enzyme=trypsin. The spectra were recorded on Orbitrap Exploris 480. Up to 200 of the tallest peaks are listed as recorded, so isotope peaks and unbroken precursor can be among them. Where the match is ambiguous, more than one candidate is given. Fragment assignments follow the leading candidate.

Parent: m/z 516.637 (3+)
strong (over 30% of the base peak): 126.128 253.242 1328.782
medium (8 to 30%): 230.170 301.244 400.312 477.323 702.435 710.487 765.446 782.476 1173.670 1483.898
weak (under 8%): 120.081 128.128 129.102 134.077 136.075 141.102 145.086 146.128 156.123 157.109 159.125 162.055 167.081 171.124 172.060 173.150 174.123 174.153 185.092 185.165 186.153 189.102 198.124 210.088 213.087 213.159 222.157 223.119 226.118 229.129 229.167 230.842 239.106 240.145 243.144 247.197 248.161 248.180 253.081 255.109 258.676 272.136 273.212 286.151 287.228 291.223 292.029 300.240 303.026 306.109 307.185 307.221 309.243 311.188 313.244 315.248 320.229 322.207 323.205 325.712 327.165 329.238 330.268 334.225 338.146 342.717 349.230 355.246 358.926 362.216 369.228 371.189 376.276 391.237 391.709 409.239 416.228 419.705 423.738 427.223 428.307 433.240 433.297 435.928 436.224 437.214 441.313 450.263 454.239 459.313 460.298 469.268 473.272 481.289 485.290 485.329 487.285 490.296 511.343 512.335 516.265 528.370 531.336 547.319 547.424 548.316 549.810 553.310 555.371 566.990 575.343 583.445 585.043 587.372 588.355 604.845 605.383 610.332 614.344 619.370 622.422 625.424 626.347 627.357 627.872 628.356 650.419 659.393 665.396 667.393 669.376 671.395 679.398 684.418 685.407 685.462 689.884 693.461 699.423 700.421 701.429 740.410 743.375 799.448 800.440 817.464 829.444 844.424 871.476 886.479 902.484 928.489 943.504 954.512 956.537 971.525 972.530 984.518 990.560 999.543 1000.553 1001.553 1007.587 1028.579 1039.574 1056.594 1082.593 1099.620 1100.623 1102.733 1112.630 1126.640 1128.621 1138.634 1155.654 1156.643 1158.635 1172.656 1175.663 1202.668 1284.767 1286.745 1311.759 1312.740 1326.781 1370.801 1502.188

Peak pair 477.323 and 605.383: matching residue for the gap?
Observed difference: 128.060. Matching residue: glutamine (Q). Residue mass: 128.059.

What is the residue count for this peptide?
Its length is 9 residues.

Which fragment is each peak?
{"376.28": "y1", "477.32": "y2", "605.38": "y3", "702.44": "y4", "817.46": "y5", "409.24": "y5^2+", "487.29": "y6^2+", "610.33": "y8^2+", "329.24": "b1", "428.31": "b2", "575.34": "b3", "423.74": "b5^2+", "459.31": "y2-18", "460.30": "y2-17", "587.37": "y3-18", "588.36": "y3-17", "684.42": "y4-18", "685.41": "y4-17", "342.72": "y4-18^2+", "799.45": "y5-18", "800.44": "y5-17", "956.54": "y6-17", "1056.59": "y7-64", "511.34": "b3-64", "782.48": "b5-64", "829.44": "b5-17", "1007.59": "b7-64", "301.24": "a1", "400.31": "a2", "327.17": "int(PQT)", "230.17": "tag ion", "126.13": "tag reporter", "128.13": "tag reporter"}

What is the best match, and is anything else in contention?
[TMT6plex]-VVM[Oxidation]RDPQTK[TMT6plex]
Est. probability: 99%

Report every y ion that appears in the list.
y1, y2, y3, y4, y5, y6 and y8.

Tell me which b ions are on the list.
b1, b2, b3 and b5.

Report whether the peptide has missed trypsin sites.
Cleavage did not occur after R4; the total is 1.

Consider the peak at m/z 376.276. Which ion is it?
m/z 376.276 is due to y1, that is, the last residue (K), charge 1+.